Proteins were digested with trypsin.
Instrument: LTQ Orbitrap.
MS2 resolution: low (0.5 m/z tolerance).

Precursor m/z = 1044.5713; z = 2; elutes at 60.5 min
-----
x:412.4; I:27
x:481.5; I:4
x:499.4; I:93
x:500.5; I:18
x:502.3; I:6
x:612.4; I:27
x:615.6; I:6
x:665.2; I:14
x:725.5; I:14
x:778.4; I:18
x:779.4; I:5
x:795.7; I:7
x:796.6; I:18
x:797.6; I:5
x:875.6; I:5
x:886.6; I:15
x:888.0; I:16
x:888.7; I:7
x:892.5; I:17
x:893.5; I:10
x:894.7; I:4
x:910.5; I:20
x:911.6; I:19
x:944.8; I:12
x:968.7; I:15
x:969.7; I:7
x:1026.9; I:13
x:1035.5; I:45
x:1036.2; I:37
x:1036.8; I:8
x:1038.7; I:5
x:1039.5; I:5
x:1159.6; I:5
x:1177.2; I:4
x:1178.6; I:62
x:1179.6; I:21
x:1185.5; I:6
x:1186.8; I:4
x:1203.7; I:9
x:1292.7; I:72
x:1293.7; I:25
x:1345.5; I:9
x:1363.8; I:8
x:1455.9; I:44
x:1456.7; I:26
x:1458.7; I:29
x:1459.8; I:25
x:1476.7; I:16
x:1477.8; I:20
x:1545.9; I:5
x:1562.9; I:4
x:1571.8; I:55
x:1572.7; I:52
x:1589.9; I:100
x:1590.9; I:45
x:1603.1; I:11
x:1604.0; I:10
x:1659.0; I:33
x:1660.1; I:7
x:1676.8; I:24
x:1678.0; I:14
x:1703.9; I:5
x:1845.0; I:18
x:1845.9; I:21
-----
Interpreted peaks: 412.4 [y4]; 499.4 [y5 +S]; 612.4 [y6 +I]; 725.5 [y7 +I]; 911.6 [y9 +DA]; 968.7 [y10 +G]; 1178.6 [y12 +PI]; 1292.7 [y13 +N]; 1455.9 [y14 +Y]; 1603.1 [y15 +F]; 1703.9 [y16 +T]; 888.0 [y17²⁺ +A]; 944.8 [y18²⁺ +I]; 910.5 [b8]; 1363.8 [b13]; 1476.7 [b14 +I]; 1589.9 [b15 +I]; 1845.0 [b18 +SPA]; 615.6 [b6-H2O]; 778.4 [b7-H2O]; 892.5 [b8-H2O]; 1159.6 [b11-H2O]; 1458.7 [b14-H2O]; 1659.0 [b16-H2O]; 796.6 [y8 or b7]; 1035.5 [prec-H2O²⁺]; 500.5 [y5 13C]; 779.4 [b7-H2O 13C]; 969.7 [y10 13C]; 1179.6 [y12 13C]; 1293.7 [y13 13C]; 1590.9 [b15 13C]; 1604.0 [y15 13C]; 1660.1 [b16-H2O 13C]; 1845.9 [b18 13C]
Shortlist:
- ISIATFYNPIGDAIISPAPK, 99%
PTMs: none
Theoretical neutral mass: 2087.1303 Da
Precursor error: -1.1 ppm
Explained intensity: 69%
Cleavages seen: 14 of 19
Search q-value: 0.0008
Measured neutral mass: 2087.128 Da
Residues the ladder does not order: I1-S2, P9-I10, D12-A13, P17-A18, P19-K20